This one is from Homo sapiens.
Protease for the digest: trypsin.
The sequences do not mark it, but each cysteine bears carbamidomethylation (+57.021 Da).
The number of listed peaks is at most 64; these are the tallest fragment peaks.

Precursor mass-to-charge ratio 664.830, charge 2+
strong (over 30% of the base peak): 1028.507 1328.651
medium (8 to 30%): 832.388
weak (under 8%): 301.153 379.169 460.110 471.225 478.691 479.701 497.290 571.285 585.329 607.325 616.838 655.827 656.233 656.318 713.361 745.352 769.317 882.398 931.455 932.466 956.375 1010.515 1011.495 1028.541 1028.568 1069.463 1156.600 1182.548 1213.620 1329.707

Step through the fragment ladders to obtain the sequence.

For precursor m/z 664.830 and charge 2+: neutral mass 1327.645 Da.

y series, read from the C-terminus, starting from water plus a proton (19.018):
y? 745.352: +726.334 = a gap, left open
y? 832.388: +87.036 = S
y? 931.455: +99.067 = V
y? 1028.507: +97.052 = P
y? 1156.600: +128.093 = K
y? 1213.620: +57.020 = G
What is left from the last y ion to MH+: 115.03 = D

b series, N-terminal end first, starting from the mass of a proton (1.007):
b? 301.153: +300.146 = a gap, left open
b? 956.375: +655.222 = a gap, left open
b? 1069.463: +113.088 = L/I
b? 1182.548: +113.085 = L/I
Last b ion to whole peptide (MH+, less water): 128.09 = K

The complement of y 745.352 lies 372.07 from b 956.375: a gap, left open

That gives DGKPVS<gap 372.07>LLK; these steps do not settle the rest. Read L as L or I.

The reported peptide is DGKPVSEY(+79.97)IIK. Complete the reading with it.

372.07 = EY(+79.97) (calculated 372.072)
Peptide mass: 1327.642 Da (calculated).

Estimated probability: 0.99
Peak labels:
y_5+ 745.352
y_6+ 832.388
y_7+ 931.455
y_8+ 1028.507
y_9+ 1156.600
y_10+ 1213.620
b_3+ 301.153
b_8+ 956.375
b_8++ 478.691
b_9+ 1069.463
b_10+ 1182.548
y_8-NH3+ 1011.495
parent-H2O++ 655.827
parent-NH3++ 656.318
parent+ 1328.651
internal SEY(+79.97) 460.110
internal PVSEY(+79.97) 656.233
internal PVSEY(+79.97)I 769.317
y_7+ iso1 932.466